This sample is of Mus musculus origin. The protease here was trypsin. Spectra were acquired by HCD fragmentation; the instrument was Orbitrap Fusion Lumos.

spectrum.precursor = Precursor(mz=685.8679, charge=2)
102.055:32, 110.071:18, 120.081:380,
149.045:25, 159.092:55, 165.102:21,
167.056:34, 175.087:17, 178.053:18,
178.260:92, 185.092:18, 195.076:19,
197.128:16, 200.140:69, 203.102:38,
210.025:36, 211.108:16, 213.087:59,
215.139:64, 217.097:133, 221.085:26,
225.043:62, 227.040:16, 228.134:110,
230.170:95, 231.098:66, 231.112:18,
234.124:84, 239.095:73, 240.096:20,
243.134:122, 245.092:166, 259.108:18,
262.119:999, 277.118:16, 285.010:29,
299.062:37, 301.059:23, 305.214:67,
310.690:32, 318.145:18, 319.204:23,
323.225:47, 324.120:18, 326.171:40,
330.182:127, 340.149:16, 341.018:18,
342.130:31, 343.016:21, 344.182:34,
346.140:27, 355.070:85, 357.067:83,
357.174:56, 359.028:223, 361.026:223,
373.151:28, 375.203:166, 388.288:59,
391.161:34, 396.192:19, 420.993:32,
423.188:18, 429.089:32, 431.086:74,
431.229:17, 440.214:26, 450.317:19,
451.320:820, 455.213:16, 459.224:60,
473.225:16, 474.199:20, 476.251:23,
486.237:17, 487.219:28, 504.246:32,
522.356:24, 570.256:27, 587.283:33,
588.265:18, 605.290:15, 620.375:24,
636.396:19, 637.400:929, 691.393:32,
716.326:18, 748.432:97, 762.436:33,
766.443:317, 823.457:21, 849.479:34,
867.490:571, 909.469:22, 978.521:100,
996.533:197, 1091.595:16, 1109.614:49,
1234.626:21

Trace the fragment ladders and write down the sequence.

Neutral mass 1369.721 Da (precursor m/z 685.8679, 2+).

y series read C-terminus first; origin at water plus a proton (19.018):
y1 451.320: +432.302 = K(+304.21)
y2 637.400: +186.080 = W
y3 766.443: +129.043 = E
y4 867.490: +101.047 = T
y5 996.533: +129.043 = E
y6 1109.614: +113.081 = L/I
Remainder from the last y ion to MH+: 261.11 = possibly F + N (order not shown)

Here is the b series, read from the N-terminus and starting from a proton (1.007):
b2 262.119: +261.112 = possibly F + N (order not shown)
b3 375.203: +113.084 = L/I
b4 504.246: +129.043 = E
b5 605.290: +101.044 = T
From the last b ion up to MH+ less water: 747.43 = residues not identified by this step

Result: <261.112>LETEWK[+304.2071], incomplete where a mass is shown. Leu and Ile weigh the same, so both are written L.

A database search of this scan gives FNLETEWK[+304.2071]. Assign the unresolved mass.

261.112 = FN (calculated 261.111)
Calculated mass 1369.720 Da; observed 1369.721 Da.

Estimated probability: 99%
Assigned peaks: 451.320 [y1] | 637.400 [y2] | 766.443 [y3] | 867.490 [y4] | 996.533 [y5] | 1109.614 [y6] | 262.119 [b2] | 375.203 [b3] | 504.246 [b4] | 605.290 [b5] | 620.375 [y2-NH3] | 748.432 [y3-H2O] | 849.479 [y4-H2O] | 978.521 [y5-H2O] | 245.092 [b2-NH3] | 486.237 [b4-H2O] | 487.219 [b4-NH3] | 587.283 [b5-H2O] | 588.265 [b5-NH3] | 716.326 [b6-H2O] | 234.124 [a2] | 476.251 [a4] | 200.140 [int. NL-CO] | 203.102 [int. ET-CO] | 213.087 [int. ET-H2O] | 215.139 [int. LE-CO] | 228.134 [int. NL] | 231.098 [int. ET] | 243.134 [int. LE] | 326.171 [int. LET-H2O] | 344.182 [int. LET] | 473.225 [int. LETE] | 102.055 [E immonium] | 120.081 [F immonium] | 159.092 [W immonium] | 305.214 [whole tag]